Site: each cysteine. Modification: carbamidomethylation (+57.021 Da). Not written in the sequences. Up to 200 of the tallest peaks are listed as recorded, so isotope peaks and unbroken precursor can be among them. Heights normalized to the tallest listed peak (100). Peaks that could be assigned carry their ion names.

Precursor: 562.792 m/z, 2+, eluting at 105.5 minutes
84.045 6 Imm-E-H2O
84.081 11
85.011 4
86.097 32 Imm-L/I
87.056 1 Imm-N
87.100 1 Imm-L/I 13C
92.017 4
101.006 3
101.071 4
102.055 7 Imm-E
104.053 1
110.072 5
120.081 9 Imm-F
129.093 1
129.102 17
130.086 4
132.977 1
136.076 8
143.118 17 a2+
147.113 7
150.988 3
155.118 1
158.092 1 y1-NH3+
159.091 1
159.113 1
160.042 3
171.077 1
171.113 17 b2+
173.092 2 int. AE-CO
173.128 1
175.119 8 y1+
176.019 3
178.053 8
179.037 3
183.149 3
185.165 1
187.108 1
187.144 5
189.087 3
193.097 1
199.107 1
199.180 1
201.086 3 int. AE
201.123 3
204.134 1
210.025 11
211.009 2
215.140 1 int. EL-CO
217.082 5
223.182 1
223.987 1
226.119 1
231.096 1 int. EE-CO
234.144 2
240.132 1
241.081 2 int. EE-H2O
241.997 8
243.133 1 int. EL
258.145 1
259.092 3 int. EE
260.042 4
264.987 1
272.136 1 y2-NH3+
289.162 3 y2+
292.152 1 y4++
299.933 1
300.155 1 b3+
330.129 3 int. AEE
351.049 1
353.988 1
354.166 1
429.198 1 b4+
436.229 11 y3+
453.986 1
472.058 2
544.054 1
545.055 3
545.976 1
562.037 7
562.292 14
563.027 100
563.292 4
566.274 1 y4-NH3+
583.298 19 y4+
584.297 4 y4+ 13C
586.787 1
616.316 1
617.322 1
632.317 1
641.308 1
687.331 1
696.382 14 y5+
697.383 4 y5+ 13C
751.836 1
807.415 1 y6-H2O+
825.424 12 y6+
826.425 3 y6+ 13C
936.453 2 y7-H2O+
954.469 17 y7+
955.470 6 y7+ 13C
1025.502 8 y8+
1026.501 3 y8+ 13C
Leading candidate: VAEELFFNR (99%)
PTMs: none
Molecular formula: C52H77N13O15
Bond coverage: 8 of 8
Organism: Drosophila melanogaster
Stretches of unproven order: none

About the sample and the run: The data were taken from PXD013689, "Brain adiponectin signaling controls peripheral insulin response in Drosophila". The sample derives from Drosophila melanogaster. Sample conditions: material: whole larvae lysate; extract: anti-Myc immunoprecipitation. Protease used: trypsin. Instrument = Q Exactive.